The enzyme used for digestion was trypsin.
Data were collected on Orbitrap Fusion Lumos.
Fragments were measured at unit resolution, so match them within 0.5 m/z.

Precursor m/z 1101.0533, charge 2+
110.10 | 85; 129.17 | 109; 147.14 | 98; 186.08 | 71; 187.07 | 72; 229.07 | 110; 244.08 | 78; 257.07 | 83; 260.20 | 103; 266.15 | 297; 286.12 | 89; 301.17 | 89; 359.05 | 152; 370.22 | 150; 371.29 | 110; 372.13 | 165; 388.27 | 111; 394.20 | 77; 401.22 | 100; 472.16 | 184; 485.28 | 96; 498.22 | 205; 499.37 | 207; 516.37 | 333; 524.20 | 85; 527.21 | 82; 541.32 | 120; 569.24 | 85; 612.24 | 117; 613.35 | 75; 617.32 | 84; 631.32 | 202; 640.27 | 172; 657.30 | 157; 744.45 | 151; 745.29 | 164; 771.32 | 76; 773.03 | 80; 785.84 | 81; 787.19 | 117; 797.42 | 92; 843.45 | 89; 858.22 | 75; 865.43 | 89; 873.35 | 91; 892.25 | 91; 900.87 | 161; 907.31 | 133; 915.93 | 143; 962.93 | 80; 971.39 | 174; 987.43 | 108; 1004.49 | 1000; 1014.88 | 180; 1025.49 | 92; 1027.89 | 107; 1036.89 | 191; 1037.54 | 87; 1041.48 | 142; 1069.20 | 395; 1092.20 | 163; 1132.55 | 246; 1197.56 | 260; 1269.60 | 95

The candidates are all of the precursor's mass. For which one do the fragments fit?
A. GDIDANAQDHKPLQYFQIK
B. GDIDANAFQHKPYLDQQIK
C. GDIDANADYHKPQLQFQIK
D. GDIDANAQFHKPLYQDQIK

Choice B (GDIDANAFQHKPYLDQQIK).

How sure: very strong
Fragment annotation:
  110.10 immonium H
  129.17 y1-H2O
  147.14 y1
  260.20 y2
  286.12 b3
  370.22 y3-H2O
  388.27 y3
  401.22 b4
  472.16 b5
  498.22 y4-H2O
  516.37 y4
  569.24 b6-NH3
  631.32 y5
  640.27 b7-NH3
  657.30 b7
  744.45 y6
  773.03 y12(2+)
  787.19 b8-NH3
  865.43 y14(2+)
  900.87 y15(2+)
  907.31 y7
  987.43 y8-NH3
  1004.49 y8
  1069.20 b10
  1092.20 p-H2O(2+)
  1132.55 y9
  1197.56 b11
  1269.60 y10